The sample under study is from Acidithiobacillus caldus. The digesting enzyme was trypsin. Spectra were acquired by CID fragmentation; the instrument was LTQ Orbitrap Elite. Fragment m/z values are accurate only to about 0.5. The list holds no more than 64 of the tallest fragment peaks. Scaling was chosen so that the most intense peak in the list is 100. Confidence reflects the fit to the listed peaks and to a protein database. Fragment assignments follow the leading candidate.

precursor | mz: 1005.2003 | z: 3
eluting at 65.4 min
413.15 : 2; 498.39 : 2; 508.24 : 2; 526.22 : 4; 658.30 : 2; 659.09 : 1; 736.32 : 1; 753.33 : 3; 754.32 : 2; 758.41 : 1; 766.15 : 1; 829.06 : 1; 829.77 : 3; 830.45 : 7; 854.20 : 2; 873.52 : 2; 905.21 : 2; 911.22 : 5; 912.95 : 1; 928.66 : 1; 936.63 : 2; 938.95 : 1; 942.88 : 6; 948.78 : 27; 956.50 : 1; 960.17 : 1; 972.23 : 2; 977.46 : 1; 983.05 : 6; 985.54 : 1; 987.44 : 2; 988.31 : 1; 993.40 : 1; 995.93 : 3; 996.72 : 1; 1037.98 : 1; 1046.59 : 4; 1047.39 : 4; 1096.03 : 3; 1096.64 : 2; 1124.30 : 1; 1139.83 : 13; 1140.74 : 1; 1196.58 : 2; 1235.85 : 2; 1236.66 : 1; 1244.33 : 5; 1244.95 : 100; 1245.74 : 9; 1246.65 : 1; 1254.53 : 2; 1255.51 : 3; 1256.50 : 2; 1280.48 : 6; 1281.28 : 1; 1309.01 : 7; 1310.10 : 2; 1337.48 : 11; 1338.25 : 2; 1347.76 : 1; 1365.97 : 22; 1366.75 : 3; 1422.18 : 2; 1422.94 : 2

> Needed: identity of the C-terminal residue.
Arginine, R.

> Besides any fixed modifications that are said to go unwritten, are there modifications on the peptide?
No, none.

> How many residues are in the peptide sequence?
The peptide has 30 residues.

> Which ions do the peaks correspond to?
526.22  b7
873.52  y16++
948.78  y28+++
1046.59  y19++
1096.03  y20++
1139.83  y21++
1235.85  y23-H2O++
1244.95  y23++
1280.48  y24++
1309.01  y25++
1337.48  y26++
1365.97  y27++
1422.18  y28++

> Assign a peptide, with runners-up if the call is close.
VAIGGGAPISVQSMTNTETRDVAATVAQIR (firm)

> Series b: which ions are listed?
b7.